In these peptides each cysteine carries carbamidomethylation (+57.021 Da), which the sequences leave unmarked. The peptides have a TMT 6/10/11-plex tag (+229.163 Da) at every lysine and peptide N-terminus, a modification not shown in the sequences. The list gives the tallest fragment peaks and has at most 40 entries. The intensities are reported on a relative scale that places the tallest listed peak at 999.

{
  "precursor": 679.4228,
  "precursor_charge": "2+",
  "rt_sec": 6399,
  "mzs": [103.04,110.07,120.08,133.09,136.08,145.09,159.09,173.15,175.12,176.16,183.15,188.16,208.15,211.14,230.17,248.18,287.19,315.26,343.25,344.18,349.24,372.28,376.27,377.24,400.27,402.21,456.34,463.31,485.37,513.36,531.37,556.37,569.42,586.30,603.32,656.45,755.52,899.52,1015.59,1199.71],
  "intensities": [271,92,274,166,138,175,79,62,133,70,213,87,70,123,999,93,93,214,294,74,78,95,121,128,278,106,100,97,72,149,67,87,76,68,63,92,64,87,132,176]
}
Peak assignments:
y1	175.12
y5	603.32
y9	1015.59
b1	343.25
b2	456.34
b3	569.42
b4	656.45
b5	755.52
y3-NH3	402.21
y5-NH3	586.30
a1	315.26
imm. F	120.08
cleaved tag	230.17
Sequences that fit:
  ILISVPSPFR, 99%
Modified residues: only the fixed ones
Theoretical neutral mass: 1356.8332 Da
Explained intensity: 45%
Bond coverage: 6 of 9
Protein: Fc gamma binding protein (FCGBP, A0A3Q2I7S8)
Species: Equus caballus
Cleavage: one end was not made by the enzyme
Order not fixed by the main ion series: P6-F9

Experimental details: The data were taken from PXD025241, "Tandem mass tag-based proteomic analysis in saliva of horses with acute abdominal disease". The origin of the sample is Equus caballus. The sample: material: saliva; mixed conditions: acute abdominal disease and healthy horses with pooled internal standard. Protease used: trypsin. Data acquired on Q Exactive Plus.